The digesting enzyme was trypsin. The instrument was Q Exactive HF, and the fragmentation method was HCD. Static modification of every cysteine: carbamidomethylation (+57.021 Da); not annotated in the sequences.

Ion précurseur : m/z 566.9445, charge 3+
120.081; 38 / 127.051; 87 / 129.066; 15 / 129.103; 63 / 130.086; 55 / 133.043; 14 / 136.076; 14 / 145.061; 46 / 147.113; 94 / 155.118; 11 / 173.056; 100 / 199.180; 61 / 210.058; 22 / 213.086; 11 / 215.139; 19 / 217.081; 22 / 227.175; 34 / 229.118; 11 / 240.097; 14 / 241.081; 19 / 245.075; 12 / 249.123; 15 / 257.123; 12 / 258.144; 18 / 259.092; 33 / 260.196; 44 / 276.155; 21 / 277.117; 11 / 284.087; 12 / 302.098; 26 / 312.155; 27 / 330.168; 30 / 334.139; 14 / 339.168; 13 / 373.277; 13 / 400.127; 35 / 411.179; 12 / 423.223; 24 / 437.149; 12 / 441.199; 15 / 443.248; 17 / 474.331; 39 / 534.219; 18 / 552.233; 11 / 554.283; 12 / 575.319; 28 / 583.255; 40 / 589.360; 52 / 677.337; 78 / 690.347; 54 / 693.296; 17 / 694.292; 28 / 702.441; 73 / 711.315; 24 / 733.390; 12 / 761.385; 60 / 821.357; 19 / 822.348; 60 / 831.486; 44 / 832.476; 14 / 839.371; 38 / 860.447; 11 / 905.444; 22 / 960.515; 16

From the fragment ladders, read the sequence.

The precursor at m/z 566.9445, charge 3+, has a neutral mass of 1697.812 Da.

Reading from the C-terminal end, the y series starts at water plus a proton (19.018):
y1 147.113: +128.095 = K
y2 276.155: +129.042 = E
y3 423.223: +147.068 = F
y4 583.255: +160.032 = C(+57.02)
y5 711.315: +128.060 = Q
y6 839.371: +128.056 = Q
How far from the last y ion to MH+? 859.45 = an unassigned stretch

b-ion ladder, read starting at the N-terminus, from a single proton (1.007):
b? 575.319: +574.312 = an unassigned stretch
b? 690.347: +115.028 = D
b? 761.385: +71.038 = A
b? 860.447: +99.062 = V

That gives <gap 574.312>DAVQQCFEK; these steps do not settle the rest.

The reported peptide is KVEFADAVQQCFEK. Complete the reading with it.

KVEFA weighs 574.311, for the gap of 574.312.
Peptide mass: 1697.808 Da (calculated).

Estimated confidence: 0.99
Peak labels: 120.081 immonium F, 129.103 y1-H2O, 130.086 y1-NH3, 133.043 immonium C(cam), 147.113 y1, 258.144 y2-H2O, 276.155 y2, 334.139 int(FAD), 411.179 y6-H2O^2, 423.223 y3, 437.149 int(CFE), 575.319 b5, 583.255 y4, 690.347 b6, 693.296 y5-H2O, 694.292 y5-NH3, 711.315 y5, 733.390 a7, 761.385 b7, 821.357 y6-H2O, 822.348 y6-NH3, 839.371 y6, 860.447 b8